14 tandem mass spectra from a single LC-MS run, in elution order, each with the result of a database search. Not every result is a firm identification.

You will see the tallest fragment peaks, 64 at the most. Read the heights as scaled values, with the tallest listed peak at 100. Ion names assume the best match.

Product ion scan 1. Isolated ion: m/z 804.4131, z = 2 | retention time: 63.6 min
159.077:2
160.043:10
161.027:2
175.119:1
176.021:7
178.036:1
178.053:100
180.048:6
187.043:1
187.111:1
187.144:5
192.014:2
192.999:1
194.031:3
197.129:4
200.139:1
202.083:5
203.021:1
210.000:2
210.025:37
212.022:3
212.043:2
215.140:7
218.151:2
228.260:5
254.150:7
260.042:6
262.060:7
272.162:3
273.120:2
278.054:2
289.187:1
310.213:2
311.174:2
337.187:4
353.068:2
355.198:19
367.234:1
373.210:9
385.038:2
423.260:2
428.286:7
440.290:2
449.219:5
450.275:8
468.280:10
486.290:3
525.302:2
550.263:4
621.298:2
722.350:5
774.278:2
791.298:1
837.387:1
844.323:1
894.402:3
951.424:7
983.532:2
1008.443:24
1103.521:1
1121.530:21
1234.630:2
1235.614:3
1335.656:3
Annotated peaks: [(218.151, "y2 +AK"), (289.187, "y3 +A"), (449.219, "y4 +C[Carbamidomethyl]"), (550.263, "y5 +T"), (621.298, "y6 +A"), (722.350, "y7 +T"), (837.387, "y8 +D"), (894.402, "y9 +G"), (951.424, "y10 +G"), (1008.443, "y11 +G"), (1121.530, "y12 +I"), (1234.630, "y13 +I"), (1335.656, "y14 +T"), (159.077, "b2 +GT"), (272.162, "b3 +I"), (373.210, "b4 +T"), (486.290, "b5 +I"), (200.139, "y2-H2O"), (1103.521, "y12-H2O"), (254.150, "b3-H2O"), (355.198, "b4-H2O"), (468.280, "b5-H2O")]
Putative IDs:
#1 GTITIIGGGDTATC[Carbamidomethyl]AAK via the M+1 peak | 0.99

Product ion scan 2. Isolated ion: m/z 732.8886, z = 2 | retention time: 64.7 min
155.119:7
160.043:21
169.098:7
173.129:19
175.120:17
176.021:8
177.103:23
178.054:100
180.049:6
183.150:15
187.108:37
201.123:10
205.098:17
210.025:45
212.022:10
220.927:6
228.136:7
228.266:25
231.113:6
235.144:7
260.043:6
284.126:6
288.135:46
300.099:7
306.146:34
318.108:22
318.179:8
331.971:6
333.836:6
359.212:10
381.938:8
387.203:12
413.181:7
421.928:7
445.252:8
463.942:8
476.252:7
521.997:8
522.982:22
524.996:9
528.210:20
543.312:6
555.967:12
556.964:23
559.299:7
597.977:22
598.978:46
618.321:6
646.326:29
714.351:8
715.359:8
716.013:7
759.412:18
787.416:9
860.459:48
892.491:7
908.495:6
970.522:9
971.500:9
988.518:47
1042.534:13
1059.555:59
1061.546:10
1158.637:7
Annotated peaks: [(175.120, "y1 +R"), (445.252, "y4 +NGV"), (559.299, "y5 +N"), (646.326, "y6 +S"), (759.412, "y7 +I"), (860.459, "y8 +T"), (988.518, "y9 +Q"), (1059.555, "y10 +A"), (205.098, "b2 +GF"), (306.146, "b3 +T"), (476.252, "b5 +VA"), (971.500, "y9-NH3"), (1042.534, "y10-NH3"), (288.135, "b3-H2O"), (387.203, "b4-H2O"), (177.103, "a2")]
Putative IDs:
#1 GFTVAQTISNNGVR via the M+1 peak | 0.99

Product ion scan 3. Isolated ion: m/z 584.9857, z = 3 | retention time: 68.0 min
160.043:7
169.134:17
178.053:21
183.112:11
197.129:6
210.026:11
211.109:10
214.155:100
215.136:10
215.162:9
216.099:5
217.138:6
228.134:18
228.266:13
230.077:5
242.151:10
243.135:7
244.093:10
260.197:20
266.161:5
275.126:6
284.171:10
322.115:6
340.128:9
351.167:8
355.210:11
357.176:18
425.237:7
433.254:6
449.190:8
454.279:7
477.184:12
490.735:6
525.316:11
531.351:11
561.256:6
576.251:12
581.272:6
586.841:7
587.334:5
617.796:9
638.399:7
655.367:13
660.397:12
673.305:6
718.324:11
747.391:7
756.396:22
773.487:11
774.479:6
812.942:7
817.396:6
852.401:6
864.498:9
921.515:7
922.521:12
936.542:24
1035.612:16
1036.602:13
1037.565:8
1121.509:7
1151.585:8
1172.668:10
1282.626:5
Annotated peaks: [(260.197, "y2 +LK"), (531.351, "y5 +GTL"), (660.397, "y6 +E"), (773.487, "y7 +L"), (936.542, "y8 +Y"), (1035.612, "y9 +V"), (1172.668, "y10 +H"), (586.841, "y10(2+)"), (655.367, "y11(2+) +H"), (756.396, "y13(2+) +SD"), (812.942, "y14(2+) +L"), (242.151, "b2 +[Carbamidomethyl]-AL"), (581.272, "b5 +SDH"), (718.324, "b6 +H"), (817.396, "b7 +V"), (490.735, "b8(2+) +Y"), (747.391, "y13-H2O(2+)"), (214.155, "a2"), (243.135, "int LE"), (275.126, "int HH"), (322.115, "int SDH-H2O"), (340.128, "int SDH"), (477.184, "int SDHH")]
Putative IDs:
#1 [Carbamidomethyl]-ALSDHHVYLEGTLLK | 0.85

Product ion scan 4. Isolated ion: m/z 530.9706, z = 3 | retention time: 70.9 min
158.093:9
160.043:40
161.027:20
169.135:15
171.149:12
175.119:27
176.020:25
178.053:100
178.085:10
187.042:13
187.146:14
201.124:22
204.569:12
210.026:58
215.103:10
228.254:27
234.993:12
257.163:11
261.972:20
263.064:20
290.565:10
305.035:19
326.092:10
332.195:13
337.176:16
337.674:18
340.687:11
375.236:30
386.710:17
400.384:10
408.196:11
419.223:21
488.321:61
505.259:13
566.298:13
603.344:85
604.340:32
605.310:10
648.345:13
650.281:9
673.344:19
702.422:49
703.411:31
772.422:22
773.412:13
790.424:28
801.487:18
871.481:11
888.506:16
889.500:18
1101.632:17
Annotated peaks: [(175.119, "y1 +R"), (375.236, "y3 +TV"), (488.321, "y4 +L"), (603.344, "y5 +D"), (702.422, "y6 +V"), (801.487, "y7 +V"), (888.506, "y8 +S"), (1101.632, "y10 +NV"), (790.424, "b7"), (889.500, "b8 +V"), (158.093, "y1-NH3"), (257.163, "y2-NH3"), (772.422, "b7-H2O"), (386.710, "b7-H2O(2+)"), (871.481, "b8-H2O")]
Putative IDs:
#1 [Carbamidomethyl]-VPVHNVSVVDLTVR | 0.40
#2 VPVH[Carbamidomethyl]NVSVVDLTVR | 0.30

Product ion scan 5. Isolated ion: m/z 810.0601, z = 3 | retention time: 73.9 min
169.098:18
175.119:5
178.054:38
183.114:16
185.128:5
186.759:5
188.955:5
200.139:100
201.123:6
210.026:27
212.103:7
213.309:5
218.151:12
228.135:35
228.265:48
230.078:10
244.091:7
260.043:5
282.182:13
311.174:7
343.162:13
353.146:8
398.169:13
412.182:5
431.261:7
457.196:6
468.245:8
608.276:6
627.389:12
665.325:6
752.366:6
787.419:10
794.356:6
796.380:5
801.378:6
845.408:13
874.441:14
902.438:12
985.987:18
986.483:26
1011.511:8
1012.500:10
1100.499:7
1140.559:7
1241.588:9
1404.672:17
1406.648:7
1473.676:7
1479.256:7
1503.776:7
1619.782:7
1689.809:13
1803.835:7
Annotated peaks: [(218.151, "y2 +AK"), (431.261, "y4 +NV"), (627.389, "y6 +PV"), (787.419, "y7 +C[Carbamidomethyl]"), (874.441, "y8 +S"), (1011.511, "y9 +H"), (1140.559, "y10 +E"), (1241.588, "y11 +T"), (1404.672, "y12 +Y"), (752.366, "y13(2+) +V"), (1689.809, "y15 +AD"), (845.408, "y15(2+)"), (985.987, "y18(2+) +PAI"), (1100.499, "y20(2+) +DN"), (228.135, "b2 +NI"), (343.162, "b3 +D"), (457.196, "b4 +N"), (201.123, "y2-NH3"), (801.378, "y14-NH3(2+)"), (608.276, "b6-NH3"), (200.139, "a2"), (169.098, "int PA"), (185.128, "int AI"), (212.103, "int NP"), (230.078, "int DN"), (282.182, "int PAI"), (311.174, "int PVN"), (398.169, "int DNPA"), (468.245, "int PAIAD"), (986.483, "y18(2+) isotope")]
Putative IDs:
#1 NIDNPAIADVYTEHSC[Carbamidomethyl]PVNVAK via the M+1 peak | 0.99

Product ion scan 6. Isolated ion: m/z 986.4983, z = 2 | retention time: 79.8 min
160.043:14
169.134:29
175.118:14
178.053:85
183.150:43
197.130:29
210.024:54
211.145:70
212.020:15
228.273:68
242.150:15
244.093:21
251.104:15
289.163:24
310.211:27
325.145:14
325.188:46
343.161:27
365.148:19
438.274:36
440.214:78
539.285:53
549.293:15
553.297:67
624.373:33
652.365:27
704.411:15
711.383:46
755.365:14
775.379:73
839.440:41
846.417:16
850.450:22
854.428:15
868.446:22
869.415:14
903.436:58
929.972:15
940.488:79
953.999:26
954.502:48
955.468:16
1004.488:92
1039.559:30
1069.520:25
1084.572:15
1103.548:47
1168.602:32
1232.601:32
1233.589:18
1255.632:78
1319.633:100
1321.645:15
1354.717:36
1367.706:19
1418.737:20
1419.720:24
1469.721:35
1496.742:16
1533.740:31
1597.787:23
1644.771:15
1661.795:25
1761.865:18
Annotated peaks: [(175.118, "y1 +R"), (289.163, "y3 +GG"), (775.379, "y7"), (846.417, "y8 +A"), (903.436, "y9 +G"), (1004.488, "y10 +T"), (1103.548, "y11 +V"), (1232.601, "y12 +E"), (1319.633, "y13 +S"), (1533.740, "y15 +DV"), (1661.795, "y16 +Q"), (211.145, "b2 +LP"), (310.211, "b3 +V"), (438.274, "b4 +Q"), (553.297, "b5 +D"), (652.365, "b6 +V"), (868.446, "b8 +SE"), (711.383, "y7-CH4SO"), (839.440, "y9-CH4SO"), (940.488, "y10-CH4SO"), (1039.559, "y11-CH4SO"), (1168.602, "y12-CH4SO"), (1255.632, "y13-CH4SO"), (1469.721, "y15-CH4SO"), (1597.787, "y16-CH4SO"), (1644.771, "y16-NH3"), (183.150, "a2"), (624.373, "a6"), (953.999, "p-CH4SO(2+)"), (325.188, "int PVQ"), (343.161, "int VQD"), (440.214, "int PVQD"), (539.285, "int PVQDV"), (954.502, "p-CH4SO(2+) isotope")]
Putative IDs:
#1 LPVQDVSEVTGAPEM[Oxidation]LGGR via the M+1 peak | 0.99

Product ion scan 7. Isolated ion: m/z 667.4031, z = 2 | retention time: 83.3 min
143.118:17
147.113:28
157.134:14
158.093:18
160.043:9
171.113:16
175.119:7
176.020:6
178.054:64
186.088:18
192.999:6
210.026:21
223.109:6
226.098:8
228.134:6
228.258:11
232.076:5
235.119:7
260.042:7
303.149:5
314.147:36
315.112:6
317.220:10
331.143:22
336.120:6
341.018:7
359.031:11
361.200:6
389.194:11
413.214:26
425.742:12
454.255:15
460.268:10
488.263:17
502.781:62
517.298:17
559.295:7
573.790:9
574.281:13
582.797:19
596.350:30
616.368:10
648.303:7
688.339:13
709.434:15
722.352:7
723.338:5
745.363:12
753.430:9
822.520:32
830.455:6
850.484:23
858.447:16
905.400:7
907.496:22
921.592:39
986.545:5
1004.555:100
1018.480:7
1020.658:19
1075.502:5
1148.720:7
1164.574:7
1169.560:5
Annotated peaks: [(175.119, "y1 +R"), (596.350, "y6"), (709.434, "y7 +I"), (822.520, "y8 +I"), (921.592, "y9 +V"), (1020.658, "y10 +V"), (1148.720, "y11 +Q"), (186.088, "b2 +[Carbamidomethyl]-GA"), (314.147, "b3 +Q"), (413.214, "b4 +V"), (158.093, "a2"), (228.134, "int AGV")]
Putative IDs:
#1 [Carbamidomethyl]-GAQVVIIPAGVPR | 0.70

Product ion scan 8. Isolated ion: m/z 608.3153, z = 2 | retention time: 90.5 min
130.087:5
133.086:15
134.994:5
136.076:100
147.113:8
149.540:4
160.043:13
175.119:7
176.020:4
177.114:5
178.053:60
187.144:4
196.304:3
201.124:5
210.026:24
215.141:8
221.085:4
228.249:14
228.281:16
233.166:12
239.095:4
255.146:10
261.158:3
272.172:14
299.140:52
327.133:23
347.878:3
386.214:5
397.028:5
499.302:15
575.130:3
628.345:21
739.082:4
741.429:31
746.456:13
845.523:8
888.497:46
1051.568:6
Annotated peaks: [(175.119, "y1 +R"), (272.172, "y2 +P"), (386.214, "y3 +N"), (499.302, "y4 +L"), (628.345, "y5 +E"), (741.429, "y6 +L"), (888.497, "y7 +F"), (1051.568, "y8 +Y"), (327.133, "b2 +YY"), (255.146, "y2-NH3"), (299.140, "a2"), (136.076, "immonium Y")]
Putative IDs:
#1 YYFLELNPR via the M+1 peak | 0.99

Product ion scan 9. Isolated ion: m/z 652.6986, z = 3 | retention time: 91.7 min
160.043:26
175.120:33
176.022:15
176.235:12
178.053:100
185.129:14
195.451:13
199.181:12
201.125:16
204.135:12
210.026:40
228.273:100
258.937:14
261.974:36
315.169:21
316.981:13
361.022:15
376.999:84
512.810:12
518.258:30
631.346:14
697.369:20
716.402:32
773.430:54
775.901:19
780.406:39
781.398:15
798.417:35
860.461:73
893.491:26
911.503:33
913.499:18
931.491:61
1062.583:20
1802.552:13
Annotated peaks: [(175.120, "y1 +R"), (716.402, "y7"), (773.430, "y8 +G"), (860.461, "y9 +S"), (931.491, "y10 +A"), (697.369, "b6"), (798.417, "b7 +T"), (911.503, "b8 +L"), (780.406, "b7-H2O"), (893.491, "b8-H2O")]
Putative IDs:
#1 LHEFGLTLIASGGTAQALR via the M+1 peak | 0.90

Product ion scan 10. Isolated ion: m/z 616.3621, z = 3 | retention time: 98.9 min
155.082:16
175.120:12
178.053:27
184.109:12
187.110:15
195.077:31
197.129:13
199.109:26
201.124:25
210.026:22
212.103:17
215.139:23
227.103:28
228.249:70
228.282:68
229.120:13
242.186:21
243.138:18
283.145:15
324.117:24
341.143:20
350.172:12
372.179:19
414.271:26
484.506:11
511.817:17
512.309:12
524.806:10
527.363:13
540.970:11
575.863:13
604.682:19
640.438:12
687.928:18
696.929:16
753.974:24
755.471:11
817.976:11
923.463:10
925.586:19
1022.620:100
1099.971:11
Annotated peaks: [(414.271, "y4"), (527.363, "y5 +L"), (640.438, "y6 +L"), (755.471, "y7 +D"), (925.586, "y9 +GL"), (1022.620, "y10 +P"), (511.817, "y10(2+)"), (575.863, "y11(2+) +K"), (696.929, "y13(2+) +EI"), (817.976, "y15(2+) +EI"), (212.103, "b2 +NP"), (341.143, "b3 +E"), (242.186, "y2-H2O"), (687.928, "y13-H2O(2+)"), (195.077, "b2-NH3"), (324.117, "b3-NH3"), (184.109, "a2"), (372.179, "int EIE")]
Putative IDs:
#1 NPEIEIKPGLDLLGPIK via the M+1 peak | 0.99

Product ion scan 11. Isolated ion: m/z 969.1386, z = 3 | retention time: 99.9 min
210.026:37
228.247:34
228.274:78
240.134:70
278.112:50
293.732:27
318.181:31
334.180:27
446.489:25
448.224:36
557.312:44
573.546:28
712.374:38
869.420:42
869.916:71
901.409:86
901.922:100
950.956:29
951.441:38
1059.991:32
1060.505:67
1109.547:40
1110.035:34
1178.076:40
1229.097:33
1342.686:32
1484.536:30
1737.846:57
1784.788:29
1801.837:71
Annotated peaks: [(1801.837, "y16"), (950.956, "y17(2+) +V"), (1109.547, "y20(2+) +VAF"), (1229.097, "y23(2+) +PAA"), (334.180, "b3 +IGY"), (448.224, "b4 +N"), (1060.505, "y10-CH4SO"), (1737.846, "y16-CH4SO"), (557.312, "int PAAVAF")]
Putative IDs:
#1 IGYNPAAVAFVPISGWHGDNM[Oxidation]LEQSSK via the M+1 peak | 0.55

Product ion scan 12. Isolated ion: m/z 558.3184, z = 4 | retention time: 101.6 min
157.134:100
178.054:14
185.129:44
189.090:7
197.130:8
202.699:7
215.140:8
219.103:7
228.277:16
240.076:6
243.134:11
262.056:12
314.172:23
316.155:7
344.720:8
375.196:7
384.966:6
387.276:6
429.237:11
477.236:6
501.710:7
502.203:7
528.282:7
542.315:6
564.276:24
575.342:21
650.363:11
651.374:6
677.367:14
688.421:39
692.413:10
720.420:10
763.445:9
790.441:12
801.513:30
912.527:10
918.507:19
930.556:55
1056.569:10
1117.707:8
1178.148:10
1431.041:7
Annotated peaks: [(477.236, "y4"), (564.276, "y5 +S"), (677.367, "y6 +I"), (790.441, "y7 +L"), (918.507, "y8 +Q"), (528.282, "y9(2+) +H"), (650.363, "b6"), (763.445, "b7 +I"), (720.420, "b13(2+)")]
Putative IDs:
#1 APIRPDIVNVVHQLISTNSR via the M+1 peak | 0.90

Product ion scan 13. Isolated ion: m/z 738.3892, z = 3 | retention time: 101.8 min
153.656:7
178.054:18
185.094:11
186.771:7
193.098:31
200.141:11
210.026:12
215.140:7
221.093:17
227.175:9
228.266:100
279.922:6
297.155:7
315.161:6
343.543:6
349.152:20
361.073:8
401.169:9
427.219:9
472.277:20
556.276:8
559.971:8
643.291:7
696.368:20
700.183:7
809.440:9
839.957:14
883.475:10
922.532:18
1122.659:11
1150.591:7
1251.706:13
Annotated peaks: [(472.277, "y4"), (696.368, "y6 +SH"), (809.440, "y7 +L"), (922.532, "y8 +L"), (1122.659, "y10 +TV"), (1251.706, "y11 +E"), (221.093, "b2 +GY"), (349.152, "b3 +Q"), (193.098, "a2"), (401.169, "int SPSE"), (427.219, "int PSEI")]
Putative IDs:
#1 GYQVSPSEIETVLLSHPEVK via the M+1 peak | 0.90

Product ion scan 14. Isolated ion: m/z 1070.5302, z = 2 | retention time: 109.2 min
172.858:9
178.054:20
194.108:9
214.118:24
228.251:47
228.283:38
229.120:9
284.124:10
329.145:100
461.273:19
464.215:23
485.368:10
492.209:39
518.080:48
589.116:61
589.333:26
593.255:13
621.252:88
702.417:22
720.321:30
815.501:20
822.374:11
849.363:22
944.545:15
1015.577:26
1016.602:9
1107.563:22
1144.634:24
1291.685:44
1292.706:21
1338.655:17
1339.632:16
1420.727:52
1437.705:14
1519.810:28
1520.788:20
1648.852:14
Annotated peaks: [(461.273, "y4"), (589.333, "y5 +Q"), (702.417, "y6 +L"), (815.501, "y7 +L"), (944.545, "y8 +E"), (1015.577, "y9 +A"), (1144.634, "y10 +E"), (1291.685, "y11 +F"), (1420.727, "y12 +E"), (1519.810, "y13 +V"), (1648.852, "y14 +E"), (214.118, "b2 +[Carbamidomethyl]-VG"), (329.145, "b3 +D"), (492.209, "b4 +Y"), (621.252, "b5 +E"), (720.321, "b6 +V"), (849.363, "b7 +E"), (464.215, "a4"), (593.255, "a5"), (229.120, "int EV")]
Putative IDs:
#1 [Carbamidomethyl]-VGDYEVEFEAELLQNSIK | 0.75

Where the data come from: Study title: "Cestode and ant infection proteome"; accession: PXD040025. Taxon: Temnothorax nylanderi. Proteins were cut into peptides with trypsin. The peptide ions were fragmented by HCD; the mass spectrometer was Q Exactive HF.